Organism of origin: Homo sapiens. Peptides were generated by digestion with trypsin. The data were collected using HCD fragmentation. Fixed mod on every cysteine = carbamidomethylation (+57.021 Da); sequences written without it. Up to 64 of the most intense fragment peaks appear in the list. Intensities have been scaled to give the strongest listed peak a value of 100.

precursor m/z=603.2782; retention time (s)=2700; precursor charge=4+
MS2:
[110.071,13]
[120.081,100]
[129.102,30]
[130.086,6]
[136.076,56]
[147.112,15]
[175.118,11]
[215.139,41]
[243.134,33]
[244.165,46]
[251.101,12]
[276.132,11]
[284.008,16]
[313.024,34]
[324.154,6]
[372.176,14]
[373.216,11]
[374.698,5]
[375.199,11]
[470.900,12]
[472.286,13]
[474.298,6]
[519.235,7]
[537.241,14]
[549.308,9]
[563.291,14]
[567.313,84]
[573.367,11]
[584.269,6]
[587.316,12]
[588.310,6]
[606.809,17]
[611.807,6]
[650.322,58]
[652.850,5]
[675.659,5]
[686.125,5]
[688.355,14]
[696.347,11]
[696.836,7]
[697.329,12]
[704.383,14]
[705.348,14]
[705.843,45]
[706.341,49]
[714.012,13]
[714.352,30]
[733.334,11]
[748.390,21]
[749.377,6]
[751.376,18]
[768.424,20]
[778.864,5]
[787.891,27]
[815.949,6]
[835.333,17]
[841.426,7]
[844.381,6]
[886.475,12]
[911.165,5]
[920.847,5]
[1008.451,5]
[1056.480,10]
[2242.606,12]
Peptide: LEEMSNMFQSSGVQHHPPEPK as its M+1 isotope [0.90]
Molecular formula: C103H157N29O34S2; Backbone bonds with an ion: 11 of 20; Protein's organism: Homo sapiens; Neutral mass: 2409.084 Da (M+1 peak)
Identified fragments: y1 (147.112) | y2 (244.165) | y5 (567.313) | y7 (841.426) | y10^2+ (563.291) | y11^2+ (606.809) | y12^2+ (650.322) | y13^2+ (714.352) | y14^2+ (787.891) | b2 (243.134) | b3 (372.176) | b7 (835.333) | y1-18 (129.102) | y1-17 (130.086) | y5-18 (549.308) | y13-18^2+ (705.348) | y13-17^2+ (705.843) | a2 (215.139) | internal FQ (276.132) | internal PPE (324.154) | imm(H) (110.071) | imm(F) (120.081) | y13-17^2+ iso1 (706.341)